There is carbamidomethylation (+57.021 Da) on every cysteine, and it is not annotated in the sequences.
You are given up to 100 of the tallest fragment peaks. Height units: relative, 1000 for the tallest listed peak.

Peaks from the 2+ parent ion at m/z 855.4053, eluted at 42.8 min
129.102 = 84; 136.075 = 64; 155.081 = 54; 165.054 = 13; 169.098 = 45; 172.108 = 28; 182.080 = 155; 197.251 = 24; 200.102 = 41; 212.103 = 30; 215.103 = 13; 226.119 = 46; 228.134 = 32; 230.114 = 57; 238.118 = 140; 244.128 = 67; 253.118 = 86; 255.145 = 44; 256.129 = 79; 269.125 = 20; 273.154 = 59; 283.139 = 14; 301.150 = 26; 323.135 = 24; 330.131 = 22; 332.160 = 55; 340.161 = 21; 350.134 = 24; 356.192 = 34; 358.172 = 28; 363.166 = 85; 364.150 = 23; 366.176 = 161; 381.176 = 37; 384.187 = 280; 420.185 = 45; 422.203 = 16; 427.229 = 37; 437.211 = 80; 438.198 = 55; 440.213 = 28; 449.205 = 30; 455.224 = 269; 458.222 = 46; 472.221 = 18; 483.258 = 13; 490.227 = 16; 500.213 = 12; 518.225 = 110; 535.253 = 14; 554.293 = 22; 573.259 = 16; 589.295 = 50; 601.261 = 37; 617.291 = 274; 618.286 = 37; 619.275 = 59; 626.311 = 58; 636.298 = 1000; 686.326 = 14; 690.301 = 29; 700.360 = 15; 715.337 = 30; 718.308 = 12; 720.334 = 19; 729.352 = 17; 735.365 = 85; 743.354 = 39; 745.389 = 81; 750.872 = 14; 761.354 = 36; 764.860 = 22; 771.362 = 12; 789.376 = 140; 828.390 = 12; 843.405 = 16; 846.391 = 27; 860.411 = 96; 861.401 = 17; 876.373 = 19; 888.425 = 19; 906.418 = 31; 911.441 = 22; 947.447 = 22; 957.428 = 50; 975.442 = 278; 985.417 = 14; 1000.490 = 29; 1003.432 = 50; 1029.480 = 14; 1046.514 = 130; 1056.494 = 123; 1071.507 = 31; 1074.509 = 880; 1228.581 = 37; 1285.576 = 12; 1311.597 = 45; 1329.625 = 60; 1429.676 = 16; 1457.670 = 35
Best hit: VDDKPAYGEVPGTQAY
How sure: 99%
Other candidates: none
Mods: none | Chemical formula: C76H112N18O27 | Theoretical neutral mass: 1708.7944 Da | Explained intensity: 76% | Bond coverage: 12 of 15 | Protein match: Uncharacterized protein (SMACR_00628, A0A8S8ZR78) | Specificity: one end was not made by the enzyme | Order not fixed by the main ion series: V1-D2, P5-A6, P11-G12
Assignments: 182.080 -> y1 | 253.118 -> y2 | 381.176 -> y3 | 636.298 -> y6 | 735.365 -> y7 | 215.103 -> b2 | 330.131 -> b3 | 458.222 -> b4 | 626.311 -> b6 | 789.376 -> b7 | 846.391 -> b8 | 975.442 -> b9 | 1074.509 -> b10 | 1228.581 -> b12 | 1329.625 -> b13 | 1457.670 -> b14 | 729.352 -> b14^2 | 764.860 -> b15^2 | 363.166 -> y3-18 | 364.150 -> y3-17 | 618.286 -> y6-18 | 619.275 -> y6-17 | 440.213 -> b4-18 | 771.362 -> b7-18 | 828.390 -> b8-18 | 957.428 -> b9-18 | 1056.494 -> b10-18 | 1311.597 -> b13-18 | 720.334 -> b14-18^2 | 947.447 -> a9 | 1046.514 -> a10 | 155.081 -> int PG | 169.098 -> int PA | 172.108 -> int QA-28 | 200.102 -> int QA | 212.103 -> int TQ-18 | 230.114 -> int TQ | 238.118 -> int PGT-18 | 244.128 -> int DK | 256.129 -> int PGT | 283.139 -> int TQA-18 | 301.150 -> int TQA | 332.160 -> int PAY | 350.134 -> int YGE | 358.172 -> int GTQA | 384.187 -> int PGTQ | 449.205 -> int YGEV | 455.224 -> int PGTQA | 518.225 -> int PAYGE | 617.291 -> int PAYGEV | 136.075 -> imm(Y)

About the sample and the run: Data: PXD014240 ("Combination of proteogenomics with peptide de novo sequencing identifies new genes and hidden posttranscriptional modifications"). Organism: Sordaria macrospora. Experimental condition: strain: R19027 (wild type); genotype: wild type; genome: PRJNA391581; material: mycelium; time: 7 days; medium: BMM liquid medium; method: trypsin digestion, pH 8. Proteins were proteolysed with trypsin.